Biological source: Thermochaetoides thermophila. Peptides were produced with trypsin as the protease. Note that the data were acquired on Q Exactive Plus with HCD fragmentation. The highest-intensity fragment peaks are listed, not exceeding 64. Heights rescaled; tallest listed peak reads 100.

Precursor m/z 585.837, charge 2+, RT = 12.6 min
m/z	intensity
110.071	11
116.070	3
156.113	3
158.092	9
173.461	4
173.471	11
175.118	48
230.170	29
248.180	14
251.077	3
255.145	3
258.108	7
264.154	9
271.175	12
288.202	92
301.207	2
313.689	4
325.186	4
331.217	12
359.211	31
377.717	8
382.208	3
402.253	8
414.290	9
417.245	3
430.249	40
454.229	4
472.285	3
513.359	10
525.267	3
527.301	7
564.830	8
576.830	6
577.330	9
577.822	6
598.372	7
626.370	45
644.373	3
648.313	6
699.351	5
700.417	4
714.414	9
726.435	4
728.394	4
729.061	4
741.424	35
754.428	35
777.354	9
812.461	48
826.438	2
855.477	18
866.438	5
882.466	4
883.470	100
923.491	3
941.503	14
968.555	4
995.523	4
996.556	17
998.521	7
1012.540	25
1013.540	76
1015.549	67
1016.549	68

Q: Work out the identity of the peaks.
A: y1 175.118 | y2 288.202 | y3 417.245 | y5 644.373 | y6 741.424 | y7 812.461 | b1 359.211 | b2 430.249 | b3 527.301 | b4 626.370 | b5 754.428 | b6 883.470 | b7 996.556 | y1-NH3 158.092 | y2-NH3 271.175 | b6-NH3 866.438 | a1 331.217 | a2 402.253 | a4 598.372 | a5 726.435 | a6 855.477 | a7 968.555 | prec-H2O 2+ 576.830 | internal-QE 258.108 | internal-PVQ 325.186 | internal-PVQE 454.229 | whole tag 230.170

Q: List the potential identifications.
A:
- (tmt)-EAPVQEIR | 99%